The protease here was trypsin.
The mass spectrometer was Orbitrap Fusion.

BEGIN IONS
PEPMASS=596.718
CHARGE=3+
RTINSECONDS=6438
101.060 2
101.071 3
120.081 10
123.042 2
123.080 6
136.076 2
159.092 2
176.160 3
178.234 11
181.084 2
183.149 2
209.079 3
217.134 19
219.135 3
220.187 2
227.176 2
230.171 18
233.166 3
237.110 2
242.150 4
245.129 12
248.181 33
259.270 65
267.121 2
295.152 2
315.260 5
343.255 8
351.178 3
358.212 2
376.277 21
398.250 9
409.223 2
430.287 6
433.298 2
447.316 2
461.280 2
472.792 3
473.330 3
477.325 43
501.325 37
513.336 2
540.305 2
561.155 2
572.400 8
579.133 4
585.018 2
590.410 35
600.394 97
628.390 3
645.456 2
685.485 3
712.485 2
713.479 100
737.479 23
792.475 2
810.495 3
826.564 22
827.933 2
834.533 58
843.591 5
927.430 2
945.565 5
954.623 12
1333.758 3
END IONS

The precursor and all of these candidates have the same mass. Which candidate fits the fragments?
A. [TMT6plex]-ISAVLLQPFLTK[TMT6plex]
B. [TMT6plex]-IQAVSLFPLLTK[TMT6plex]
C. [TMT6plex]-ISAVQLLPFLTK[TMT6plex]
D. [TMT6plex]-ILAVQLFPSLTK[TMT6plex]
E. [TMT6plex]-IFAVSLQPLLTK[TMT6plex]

Option A. Matched ions (b and y): 12 for A, 4 for B, 10 for C, 5 for D and 4 for E.

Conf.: confident, 99%
Assignments: 101.071 = Imm-Q, 120.081 = Imm-F, 217.134 = int(PF-CO), 227.176 = int(LL), 230.171 = cleaved tag, 242.150 = int(LQ), 245.129 = int(PF), 315.260 = a(1), 343.255 = b(1), 358.212 = int(PFL), 376.277 = y(1), 430.287 = b(2), 472.792 = y(6)-H2O²⁺, 473.330 = a(3), 477.325 = y(2), 501.325 = b(3), 572.400 = y(3)-H2O, 590.410 = y(3), 600.394 = b(4), 685.485 = a(5), 713.479 = b(5), 737.479 = y(4), 826.564 = b(6), 834.533 = y(5), 945.565 = y(6)-NH3, 954.623 = b(7)